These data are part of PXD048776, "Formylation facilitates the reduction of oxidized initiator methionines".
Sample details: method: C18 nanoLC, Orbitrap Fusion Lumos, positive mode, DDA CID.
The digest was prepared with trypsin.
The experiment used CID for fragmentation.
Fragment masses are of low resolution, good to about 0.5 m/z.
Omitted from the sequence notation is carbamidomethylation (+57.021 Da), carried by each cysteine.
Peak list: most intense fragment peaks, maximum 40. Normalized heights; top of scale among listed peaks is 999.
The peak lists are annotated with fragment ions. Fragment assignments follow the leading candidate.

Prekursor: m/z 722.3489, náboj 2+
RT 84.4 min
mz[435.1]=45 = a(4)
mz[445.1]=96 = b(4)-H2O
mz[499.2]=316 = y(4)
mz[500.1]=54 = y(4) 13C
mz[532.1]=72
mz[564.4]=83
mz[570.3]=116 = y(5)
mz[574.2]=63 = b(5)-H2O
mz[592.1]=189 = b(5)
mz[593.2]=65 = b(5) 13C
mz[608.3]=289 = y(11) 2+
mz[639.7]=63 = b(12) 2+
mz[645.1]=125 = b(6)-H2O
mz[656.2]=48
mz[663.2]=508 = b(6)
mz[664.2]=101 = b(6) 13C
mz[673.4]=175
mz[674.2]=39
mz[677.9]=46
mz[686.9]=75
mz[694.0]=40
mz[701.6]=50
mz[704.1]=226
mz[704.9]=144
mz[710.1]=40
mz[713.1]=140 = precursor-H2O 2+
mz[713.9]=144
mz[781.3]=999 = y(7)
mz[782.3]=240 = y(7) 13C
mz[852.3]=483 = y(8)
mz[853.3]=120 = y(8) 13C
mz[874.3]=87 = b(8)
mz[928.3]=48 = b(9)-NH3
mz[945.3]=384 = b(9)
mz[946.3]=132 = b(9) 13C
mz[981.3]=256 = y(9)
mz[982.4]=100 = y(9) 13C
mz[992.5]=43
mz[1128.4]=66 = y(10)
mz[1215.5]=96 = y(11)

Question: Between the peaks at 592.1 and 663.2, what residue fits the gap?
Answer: The match is alanine (A): gap 71.1, residue mass 71.0.

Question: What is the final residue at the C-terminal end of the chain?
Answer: Phenylalanine [F].

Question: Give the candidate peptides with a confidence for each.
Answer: DISFEAPNAPHVF
Certainty: 99%

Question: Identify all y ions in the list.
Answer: y4, y5, y7, y8, y9, y10 and y11.

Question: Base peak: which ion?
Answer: For m/z 781.3, the assignment is y(7): the last 7 residues (PNAPHVF), charge 1+.

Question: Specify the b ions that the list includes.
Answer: b5, b6, b8, b9 and b12.